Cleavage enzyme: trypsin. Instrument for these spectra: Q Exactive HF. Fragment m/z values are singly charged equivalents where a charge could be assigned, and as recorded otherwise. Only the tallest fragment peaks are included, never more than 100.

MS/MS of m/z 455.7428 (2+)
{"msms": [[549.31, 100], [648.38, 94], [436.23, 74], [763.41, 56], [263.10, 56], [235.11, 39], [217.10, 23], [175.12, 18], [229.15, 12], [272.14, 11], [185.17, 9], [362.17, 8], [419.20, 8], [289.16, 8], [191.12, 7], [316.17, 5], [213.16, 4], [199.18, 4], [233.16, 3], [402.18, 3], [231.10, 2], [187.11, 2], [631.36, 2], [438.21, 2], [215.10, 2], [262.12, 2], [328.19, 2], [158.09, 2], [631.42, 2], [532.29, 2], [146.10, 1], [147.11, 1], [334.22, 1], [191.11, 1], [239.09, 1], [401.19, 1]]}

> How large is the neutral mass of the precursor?
909.471 Da; that is (m/z − 1.00728) times 2.

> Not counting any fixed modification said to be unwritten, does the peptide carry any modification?
No reportable modification.

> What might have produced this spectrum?
FDVLFNR, secure

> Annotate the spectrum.
158.09,y1-NH3
175.12,y1
185.17,int VL-CO
187.11,int DV-CO
213.16,int VL
215.10,int DV
235.11,a2
262.12,int FN
263.10,b2
272.14,y2-NH3
289.16,y2
328.19,int DVL
362.17,b3
419.20,y3-NH3
436.23,y3
532.29,y4-NH3
549.31,y4
631.36,y5-NH3
648.38,y5
763.41,y6

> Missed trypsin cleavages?
No site was missed.

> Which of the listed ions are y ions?
y1, y2, y3, y4, y5 and y6.

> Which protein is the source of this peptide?
CWF19-like protein 1 (Cwf19l1, Q8CI33), residues 18 to 24.

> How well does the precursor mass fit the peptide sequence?
Compared with the calculated m/z (455.7427), the error amounts to +0.2 ppm.